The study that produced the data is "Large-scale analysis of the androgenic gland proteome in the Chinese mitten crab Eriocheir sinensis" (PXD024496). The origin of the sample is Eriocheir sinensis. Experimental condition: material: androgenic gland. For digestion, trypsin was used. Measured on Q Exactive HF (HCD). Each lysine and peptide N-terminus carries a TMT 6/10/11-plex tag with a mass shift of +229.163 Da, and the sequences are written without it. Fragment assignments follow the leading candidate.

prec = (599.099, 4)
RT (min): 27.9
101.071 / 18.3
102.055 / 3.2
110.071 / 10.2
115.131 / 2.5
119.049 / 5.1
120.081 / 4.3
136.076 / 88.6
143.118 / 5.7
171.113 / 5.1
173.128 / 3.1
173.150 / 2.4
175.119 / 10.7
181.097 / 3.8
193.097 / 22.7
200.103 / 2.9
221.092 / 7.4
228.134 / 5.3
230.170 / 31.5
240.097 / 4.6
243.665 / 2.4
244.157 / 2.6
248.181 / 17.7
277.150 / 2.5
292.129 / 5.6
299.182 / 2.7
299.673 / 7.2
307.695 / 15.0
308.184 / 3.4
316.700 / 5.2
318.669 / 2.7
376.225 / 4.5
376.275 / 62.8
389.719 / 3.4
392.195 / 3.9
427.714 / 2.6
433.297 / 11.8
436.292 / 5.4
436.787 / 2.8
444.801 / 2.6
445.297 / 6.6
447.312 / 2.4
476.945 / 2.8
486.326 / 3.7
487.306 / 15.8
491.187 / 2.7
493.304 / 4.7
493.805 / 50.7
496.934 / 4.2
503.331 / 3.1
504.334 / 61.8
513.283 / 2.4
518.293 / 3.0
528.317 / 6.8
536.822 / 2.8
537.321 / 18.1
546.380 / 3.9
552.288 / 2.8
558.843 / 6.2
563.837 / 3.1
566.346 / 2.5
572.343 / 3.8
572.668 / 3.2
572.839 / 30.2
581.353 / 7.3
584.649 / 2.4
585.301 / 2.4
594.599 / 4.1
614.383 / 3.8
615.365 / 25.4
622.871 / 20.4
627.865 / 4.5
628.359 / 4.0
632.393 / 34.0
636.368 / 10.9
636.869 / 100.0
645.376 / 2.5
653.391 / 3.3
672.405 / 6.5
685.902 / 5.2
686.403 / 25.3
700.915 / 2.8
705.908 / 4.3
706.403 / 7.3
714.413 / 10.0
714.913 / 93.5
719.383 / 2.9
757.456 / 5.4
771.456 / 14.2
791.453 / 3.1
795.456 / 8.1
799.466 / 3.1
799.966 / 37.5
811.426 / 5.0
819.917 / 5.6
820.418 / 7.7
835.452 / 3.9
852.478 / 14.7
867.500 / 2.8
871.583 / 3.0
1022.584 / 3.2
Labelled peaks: {"imm(Q)": 101.07, "imm(Y)": 136.08, "internal GL-28": 143.12, "internal GL": 171.11, "internal GY-28": 193.10, "internal AQ": 200.10, "internal GY": 221.09, "internal QV": 228.13, "whole tag": 230.17, "y2-17^2": 244.16, "internal YQ": 292.13, "y3-17^2": 308.18, "y3^2": 316.70, "y1": 376.28, "y4-17^2": 389.72, "b4^2": 436.29, "y2-18": 486.33, "y2-17": 487.31, "b5^2": 493.81, "y2": 504.33, "b6-18^2": 528.32, "b6^2": 537.32, "b7-18^2": 563.84, "b7^2": 572.84, "prec-18^4": 594.60, "y3-18": 614.38, "y3-17": 615.37, "b8-18^2": 627.87, "b8-17^2": 628.36, "y3": 632.39, "b8^2": 636.87, "b9^2": 686.40, "b10-18^2": 705.91, "b10-17^2": 706.40, "b10^2": 714.91, "b11^2": 771.46, "b12-17^2": 791.45, "y4": 795.46, "b12^2": 799.97, "y5-17": 835.45, "y5": 852.48, "b4": 871.58, "y7": 1022.58}
Plausible peptides:
- AKVNN[+0.9840]SAQVGLGYQQK, probability 90%
- AKVN[+0.9840]NSAQVGLGYQQK, probability 5%
Too few site-determining ions to place the modification firmly.
Modified residues: deamidation on N5 | Matched intensity: 75% | From protein: Voltage-dependent anion-selective channel (D9IG67) | Position in protein: 234-249 | Observed mass: 2392.367 Da | Order not fixed by the main ion series: A1-N4